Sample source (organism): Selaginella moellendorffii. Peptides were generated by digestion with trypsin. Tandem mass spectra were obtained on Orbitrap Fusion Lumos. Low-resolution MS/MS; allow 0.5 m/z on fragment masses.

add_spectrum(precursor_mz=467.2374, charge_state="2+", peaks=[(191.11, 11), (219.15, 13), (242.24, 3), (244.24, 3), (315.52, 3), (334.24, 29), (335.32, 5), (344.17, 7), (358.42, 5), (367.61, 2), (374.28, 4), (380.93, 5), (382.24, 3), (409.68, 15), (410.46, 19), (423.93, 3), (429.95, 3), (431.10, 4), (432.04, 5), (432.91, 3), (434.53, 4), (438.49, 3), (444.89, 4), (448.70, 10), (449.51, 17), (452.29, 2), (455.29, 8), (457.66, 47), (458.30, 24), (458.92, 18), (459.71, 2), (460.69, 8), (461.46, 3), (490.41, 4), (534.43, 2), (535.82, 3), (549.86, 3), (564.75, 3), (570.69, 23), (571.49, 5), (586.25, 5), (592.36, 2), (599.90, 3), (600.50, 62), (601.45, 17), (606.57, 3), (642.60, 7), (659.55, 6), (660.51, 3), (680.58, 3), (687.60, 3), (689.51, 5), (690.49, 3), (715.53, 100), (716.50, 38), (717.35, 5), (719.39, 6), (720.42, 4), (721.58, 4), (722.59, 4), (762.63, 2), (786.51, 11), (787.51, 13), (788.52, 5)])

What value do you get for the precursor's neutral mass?
The calculation (m/z − 1.00728) × 2 returns 932.460 Da.

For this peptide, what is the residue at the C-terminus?
Lysine (K).

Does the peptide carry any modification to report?
No, nothing to report.

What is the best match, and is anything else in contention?
FADPEVQK [near certain]

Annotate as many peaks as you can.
{"715.53": "y6", "600.50": "y5", "716.50": "y6 isotope", "334.24": "b3", "458.30": "parent-H2O^2", "601.45": "y5 isotope", "219.15": "b2", "787.51": "b7", "191.11": "a2", "786.51": "y7", "659.55": "b6", "788.52": "b7 isotope", "374.28": "y3", "660.51": "b6 isotope"}

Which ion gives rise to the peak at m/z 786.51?
The annotation at m/z 786.51 is y7, which stands for the last 7 residues (ADPEVQK), charge 1+.

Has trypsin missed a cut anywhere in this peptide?
None were missed.

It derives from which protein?
Uncharacterized protein (SELMODRAFT_109750, D8S696), residues 75 to 82; the same sequence is also encoded elsewhere (other genes: 1).

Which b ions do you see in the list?
b2, b3, b6 and b7.